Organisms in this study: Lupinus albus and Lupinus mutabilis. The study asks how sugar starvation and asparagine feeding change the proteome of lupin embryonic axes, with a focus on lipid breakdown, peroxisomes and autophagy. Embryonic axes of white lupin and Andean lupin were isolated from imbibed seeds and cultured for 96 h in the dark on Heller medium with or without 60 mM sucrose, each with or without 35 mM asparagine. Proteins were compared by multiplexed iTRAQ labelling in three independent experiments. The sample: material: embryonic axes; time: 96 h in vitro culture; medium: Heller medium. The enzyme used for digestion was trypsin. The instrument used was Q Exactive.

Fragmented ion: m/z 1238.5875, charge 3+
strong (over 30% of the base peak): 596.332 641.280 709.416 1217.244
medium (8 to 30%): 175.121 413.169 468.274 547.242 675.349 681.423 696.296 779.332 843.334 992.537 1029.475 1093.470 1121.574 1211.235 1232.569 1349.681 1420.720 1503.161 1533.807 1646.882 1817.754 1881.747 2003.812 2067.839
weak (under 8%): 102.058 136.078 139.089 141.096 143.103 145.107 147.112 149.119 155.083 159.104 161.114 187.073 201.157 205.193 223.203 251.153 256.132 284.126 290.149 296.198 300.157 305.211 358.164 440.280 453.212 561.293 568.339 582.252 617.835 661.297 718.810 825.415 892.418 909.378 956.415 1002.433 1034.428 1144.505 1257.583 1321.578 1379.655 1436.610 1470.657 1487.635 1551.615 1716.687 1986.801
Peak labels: y1+ +R 175.121, y2+ +D 290.149, y3+ +Y 453.212, y4+ +E 582.252, y5+ +N 696.296, y6+ +M(+15.99) 843.334, y7+ +L 956.415, y8+ +H 1093.470, y8++ 547.242, y10+ +LD 1321.578, y10++ 661.297, y11+ +D 1436.610, y11++ 718.810, y12+ +D 1551.615, y15+ +TND 1881.747, y17+ +SV 2067.839, y17++ 1034.428, y26++ 1503.161, b1+ +(+304.21)-Y 468.274, b2+ +Q 596.332, b3+ +L 709.416, b6+ +PGE 992.537, b7+ +E 1121.574, b9+ +LD 1349.681, b10+ +A 1420.720, b11+ +L 1533.807, b12+ +I 1646.882, b22++ 1379.655, y6-CH4SO+ 779.332, y6-H2O++ 413.169, y7-CH4SO+ 892.418, y8-CH4SO+ 1029.475, y9-CH4SO+ 1144.505, y10-CH4SO+ 1257.583, y12-CH4SO+ 1487.635, y15-CH4SO+ 1817.754, y17-CH4SO++ 1002.433, a1+ 440.280, a2+ 568.339, a3+ 681.423, precursor-CH4SO+++ 1217.244, precursor-H2O+++ 1232.569, int(LDA) 300.157, int(PGEELD) 641.280, immonium Y 136.078, intact tag 305.211
Leading candidate: (+304.21)-YQLPGEELDALISVTNDDDLDHLM(+15.99)NEYDR (confidence 99%)
Calculated monoisotopic mass: 3712.7357 Da; Intensity explained: 83%; Order not fixed by the main ion series: P4-E6, L8-D9, S13-V14, T15-D17, L20-D21